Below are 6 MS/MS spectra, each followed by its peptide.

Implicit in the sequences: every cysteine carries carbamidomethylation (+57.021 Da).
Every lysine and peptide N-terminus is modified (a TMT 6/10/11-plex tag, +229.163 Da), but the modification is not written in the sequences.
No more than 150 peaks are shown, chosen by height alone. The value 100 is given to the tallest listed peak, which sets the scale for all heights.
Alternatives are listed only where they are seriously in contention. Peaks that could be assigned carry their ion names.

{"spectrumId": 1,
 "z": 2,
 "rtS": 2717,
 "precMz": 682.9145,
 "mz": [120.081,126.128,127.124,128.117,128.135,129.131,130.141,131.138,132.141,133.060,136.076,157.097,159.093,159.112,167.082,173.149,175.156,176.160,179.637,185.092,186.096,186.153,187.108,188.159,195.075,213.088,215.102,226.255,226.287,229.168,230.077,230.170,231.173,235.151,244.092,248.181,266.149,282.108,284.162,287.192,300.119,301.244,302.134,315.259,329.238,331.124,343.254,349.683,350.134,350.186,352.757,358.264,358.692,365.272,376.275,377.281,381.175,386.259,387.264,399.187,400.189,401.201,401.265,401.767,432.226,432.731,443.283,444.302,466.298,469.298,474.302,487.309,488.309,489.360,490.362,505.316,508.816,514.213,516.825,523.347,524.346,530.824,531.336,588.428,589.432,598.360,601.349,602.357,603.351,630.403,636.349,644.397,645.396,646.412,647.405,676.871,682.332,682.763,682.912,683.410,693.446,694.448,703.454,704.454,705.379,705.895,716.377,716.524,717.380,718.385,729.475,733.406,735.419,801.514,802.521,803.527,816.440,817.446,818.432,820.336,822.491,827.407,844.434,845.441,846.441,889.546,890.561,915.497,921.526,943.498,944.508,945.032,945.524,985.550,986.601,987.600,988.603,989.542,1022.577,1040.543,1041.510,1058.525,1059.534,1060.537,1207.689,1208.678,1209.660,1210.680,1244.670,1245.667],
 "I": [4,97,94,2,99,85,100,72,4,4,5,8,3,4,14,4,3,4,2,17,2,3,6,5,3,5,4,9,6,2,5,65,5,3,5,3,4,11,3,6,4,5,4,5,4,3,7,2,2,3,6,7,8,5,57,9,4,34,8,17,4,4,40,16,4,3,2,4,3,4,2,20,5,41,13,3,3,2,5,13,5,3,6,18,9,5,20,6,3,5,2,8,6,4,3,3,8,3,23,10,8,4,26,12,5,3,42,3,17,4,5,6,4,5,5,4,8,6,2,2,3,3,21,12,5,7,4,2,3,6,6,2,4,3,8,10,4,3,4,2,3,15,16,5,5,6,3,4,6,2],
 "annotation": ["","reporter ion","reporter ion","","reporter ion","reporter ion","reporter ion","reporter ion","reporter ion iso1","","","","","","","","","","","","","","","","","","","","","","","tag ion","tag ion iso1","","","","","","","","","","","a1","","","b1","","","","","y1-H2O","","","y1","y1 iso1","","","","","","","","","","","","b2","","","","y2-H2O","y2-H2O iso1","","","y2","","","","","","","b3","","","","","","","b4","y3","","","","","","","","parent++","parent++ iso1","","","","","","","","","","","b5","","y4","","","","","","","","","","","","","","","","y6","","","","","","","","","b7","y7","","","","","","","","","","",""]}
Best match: LTSVVMEK - strong
Mass error: -0.5 ppm
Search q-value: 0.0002

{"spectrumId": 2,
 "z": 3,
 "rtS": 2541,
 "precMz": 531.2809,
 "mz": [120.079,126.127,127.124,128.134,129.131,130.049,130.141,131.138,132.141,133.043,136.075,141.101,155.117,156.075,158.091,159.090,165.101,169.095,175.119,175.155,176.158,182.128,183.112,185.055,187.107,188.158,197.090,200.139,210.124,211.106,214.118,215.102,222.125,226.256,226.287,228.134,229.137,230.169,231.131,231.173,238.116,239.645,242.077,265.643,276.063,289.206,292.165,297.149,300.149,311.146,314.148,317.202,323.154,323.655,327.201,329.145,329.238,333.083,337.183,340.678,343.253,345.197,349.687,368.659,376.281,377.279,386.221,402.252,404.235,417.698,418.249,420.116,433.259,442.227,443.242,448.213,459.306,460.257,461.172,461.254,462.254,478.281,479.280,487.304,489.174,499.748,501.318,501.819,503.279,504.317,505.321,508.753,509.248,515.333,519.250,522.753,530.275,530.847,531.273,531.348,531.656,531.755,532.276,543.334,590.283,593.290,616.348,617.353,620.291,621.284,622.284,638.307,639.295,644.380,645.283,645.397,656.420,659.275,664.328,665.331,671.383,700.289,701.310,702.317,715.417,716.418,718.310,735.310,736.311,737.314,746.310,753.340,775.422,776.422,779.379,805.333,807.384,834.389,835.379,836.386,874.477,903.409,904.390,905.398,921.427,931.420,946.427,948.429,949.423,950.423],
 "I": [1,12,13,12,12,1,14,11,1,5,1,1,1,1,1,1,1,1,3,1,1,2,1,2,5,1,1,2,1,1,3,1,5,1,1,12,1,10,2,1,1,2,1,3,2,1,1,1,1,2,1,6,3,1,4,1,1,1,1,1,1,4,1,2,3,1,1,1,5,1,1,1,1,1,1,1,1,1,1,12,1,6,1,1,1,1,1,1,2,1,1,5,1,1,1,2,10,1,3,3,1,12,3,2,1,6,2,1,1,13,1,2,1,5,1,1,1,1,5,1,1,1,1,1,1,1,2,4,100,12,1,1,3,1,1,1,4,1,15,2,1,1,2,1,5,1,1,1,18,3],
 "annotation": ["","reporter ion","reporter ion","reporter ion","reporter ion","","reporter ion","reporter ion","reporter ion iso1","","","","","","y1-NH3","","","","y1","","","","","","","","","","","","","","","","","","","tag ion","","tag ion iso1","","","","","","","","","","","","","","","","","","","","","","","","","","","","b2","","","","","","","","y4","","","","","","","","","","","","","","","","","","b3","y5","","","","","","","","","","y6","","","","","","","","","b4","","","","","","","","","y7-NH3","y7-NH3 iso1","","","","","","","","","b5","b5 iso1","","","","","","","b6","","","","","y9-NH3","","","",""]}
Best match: TALEMVQAAGTDR - strong
Mass error: -1.9 ppm
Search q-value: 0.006

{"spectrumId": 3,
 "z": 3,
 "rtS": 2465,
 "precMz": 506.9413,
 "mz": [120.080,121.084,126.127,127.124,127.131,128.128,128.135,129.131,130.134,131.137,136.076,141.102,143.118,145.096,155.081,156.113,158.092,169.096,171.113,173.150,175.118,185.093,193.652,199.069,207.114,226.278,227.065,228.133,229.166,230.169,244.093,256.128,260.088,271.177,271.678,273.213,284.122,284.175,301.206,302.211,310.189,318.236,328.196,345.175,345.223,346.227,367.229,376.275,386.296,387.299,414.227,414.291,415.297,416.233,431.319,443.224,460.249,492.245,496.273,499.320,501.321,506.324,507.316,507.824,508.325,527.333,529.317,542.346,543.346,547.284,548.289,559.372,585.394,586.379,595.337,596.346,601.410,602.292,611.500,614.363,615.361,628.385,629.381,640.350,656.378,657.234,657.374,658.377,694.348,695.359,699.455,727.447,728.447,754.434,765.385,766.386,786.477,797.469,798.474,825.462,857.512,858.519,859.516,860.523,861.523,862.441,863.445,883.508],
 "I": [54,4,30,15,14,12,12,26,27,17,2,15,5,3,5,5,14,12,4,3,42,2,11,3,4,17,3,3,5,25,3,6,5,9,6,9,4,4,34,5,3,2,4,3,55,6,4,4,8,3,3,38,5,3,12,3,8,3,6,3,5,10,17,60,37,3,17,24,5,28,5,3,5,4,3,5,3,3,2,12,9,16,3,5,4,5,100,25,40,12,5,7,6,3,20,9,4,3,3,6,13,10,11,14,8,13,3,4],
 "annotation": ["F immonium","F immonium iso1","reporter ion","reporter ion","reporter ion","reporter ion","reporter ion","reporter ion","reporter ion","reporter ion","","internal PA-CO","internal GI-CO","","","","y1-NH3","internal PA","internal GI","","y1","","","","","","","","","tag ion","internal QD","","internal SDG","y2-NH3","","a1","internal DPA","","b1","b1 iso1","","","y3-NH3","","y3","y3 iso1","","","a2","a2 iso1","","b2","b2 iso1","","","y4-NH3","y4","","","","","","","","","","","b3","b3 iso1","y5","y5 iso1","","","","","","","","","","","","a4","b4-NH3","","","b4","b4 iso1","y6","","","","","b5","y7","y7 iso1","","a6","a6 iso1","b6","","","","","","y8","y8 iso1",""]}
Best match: AIQDPAFSDGIR - very strong
Mass error: -1.3 ppm
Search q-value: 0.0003

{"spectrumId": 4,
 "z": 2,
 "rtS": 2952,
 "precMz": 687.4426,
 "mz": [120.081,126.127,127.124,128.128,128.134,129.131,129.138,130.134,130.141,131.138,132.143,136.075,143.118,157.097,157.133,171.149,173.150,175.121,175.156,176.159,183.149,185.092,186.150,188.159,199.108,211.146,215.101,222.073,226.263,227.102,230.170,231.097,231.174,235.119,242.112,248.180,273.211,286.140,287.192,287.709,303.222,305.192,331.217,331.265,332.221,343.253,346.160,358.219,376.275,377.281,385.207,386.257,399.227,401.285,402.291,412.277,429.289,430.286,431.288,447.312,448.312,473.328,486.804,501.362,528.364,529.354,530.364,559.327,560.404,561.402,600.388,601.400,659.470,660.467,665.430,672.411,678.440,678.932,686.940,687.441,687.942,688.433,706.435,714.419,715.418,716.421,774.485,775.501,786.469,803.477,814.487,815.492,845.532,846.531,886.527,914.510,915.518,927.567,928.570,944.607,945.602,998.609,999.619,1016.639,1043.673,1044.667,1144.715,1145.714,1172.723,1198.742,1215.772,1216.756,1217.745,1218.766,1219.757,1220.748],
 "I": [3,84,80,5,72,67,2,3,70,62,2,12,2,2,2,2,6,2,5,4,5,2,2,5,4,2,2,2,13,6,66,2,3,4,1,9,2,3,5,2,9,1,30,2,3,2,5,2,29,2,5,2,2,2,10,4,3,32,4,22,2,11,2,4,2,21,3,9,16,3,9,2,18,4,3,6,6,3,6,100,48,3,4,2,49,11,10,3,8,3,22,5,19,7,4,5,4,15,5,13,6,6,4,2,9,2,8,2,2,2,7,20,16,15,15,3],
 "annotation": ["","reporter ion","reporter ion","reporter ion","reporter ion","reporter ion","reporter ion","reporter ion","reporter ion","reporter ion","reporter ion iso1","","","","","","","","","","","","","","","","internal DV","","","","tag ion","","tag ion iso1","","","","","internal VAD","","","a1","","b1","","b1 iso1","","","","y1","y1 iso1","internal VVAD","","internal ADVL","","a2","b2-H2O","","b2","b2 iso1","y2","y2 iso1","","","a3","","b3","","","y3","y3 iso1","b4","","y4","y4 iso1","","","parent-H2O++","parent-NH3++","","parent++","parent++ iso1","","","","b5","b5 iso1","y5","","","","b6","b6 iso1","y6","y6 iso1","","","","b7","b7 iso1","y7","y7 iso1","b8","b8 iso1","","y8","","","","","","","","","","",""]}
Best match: TVVADVLAK - very strong
Mass error: +0.8 ppm
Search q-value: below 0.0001

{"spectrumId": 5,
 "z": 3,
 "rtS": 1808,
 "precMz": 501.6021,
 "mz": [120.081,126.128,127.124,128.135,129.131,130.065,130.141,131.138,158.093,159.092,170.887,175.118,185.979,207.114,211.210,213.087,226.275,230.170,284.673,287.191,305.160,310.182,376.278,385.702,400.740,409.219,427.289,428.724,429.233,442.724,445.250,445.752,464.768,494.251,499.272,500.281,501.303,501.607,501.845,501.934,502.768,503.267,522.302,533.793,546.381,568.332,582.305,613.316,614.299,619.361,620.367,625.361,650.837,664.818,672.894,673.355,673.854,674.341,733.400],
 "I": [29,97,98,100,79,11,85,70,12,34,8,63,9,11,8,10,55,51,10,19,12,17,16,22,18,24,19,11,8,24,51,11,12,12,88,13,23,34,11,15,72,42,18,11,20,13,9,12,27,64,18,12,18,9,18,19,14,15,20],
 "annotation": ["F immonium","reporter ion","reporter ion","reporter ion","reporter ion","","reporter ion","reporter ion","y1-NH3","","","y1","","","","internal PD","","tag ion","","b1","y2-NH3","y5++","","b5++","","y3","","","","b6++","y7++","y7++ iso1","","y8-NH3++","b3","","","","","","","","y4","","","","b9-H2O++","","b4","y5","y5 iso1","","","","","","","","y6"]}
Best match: GPDDRNPISFR - very strong
Mass error: +0.3 ppm
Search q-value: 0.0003

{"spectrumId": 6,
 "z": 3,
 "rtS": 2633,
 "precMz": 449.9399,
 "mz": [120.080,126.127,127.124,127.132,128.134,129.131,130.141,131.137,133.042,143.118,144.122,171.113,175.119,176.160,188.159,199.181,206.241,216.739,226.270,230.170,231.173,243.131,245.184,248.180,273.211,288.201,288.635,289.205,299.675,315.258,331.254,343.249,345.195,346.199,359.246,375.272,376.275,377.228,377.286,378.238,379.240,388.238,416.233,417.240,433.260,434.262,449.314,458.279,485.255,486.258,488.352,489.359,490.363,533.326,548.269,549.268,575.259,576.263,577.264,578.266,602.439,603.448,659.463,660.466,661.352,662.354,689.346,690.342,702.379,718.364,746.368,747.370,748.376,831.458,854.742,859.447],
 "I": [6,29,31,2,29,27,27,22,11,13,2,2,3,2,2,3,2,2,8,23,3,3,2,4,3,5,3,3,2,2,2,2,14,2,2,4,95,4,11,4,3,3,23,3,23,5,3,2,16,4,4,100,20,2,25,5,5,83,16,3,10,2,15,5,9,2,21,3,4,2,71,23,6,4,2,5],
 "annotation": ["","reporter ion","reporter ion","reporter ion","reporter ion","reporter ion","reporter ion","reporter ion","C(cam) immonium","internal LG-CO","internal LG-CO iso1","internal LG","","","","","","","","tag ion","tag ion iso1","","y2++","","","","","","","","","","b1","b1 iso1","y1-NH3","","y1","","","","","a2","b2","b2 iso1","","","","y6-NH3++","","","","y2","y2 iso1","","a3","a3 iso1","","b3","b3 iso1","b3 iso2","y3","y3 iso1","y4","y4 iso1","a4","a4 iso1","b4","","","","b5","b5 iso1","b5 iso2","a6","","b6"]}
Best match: DACLGIIK - very strong
Mass error: -1.4 ppm
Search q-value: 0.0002

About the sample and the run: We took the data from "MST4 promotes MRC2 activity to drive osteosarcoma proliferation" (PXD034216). The sample was prepared from Homo sapiens. The sample: strain: SaOS-2; material: osteosarcoma cells; tmt mix: MST4 overexpression and empty vector control, three replicates each. The sample was digested using trypsin. Peptides were fragmented with HCD and the spectra were recorded on Orbitrap Fusion.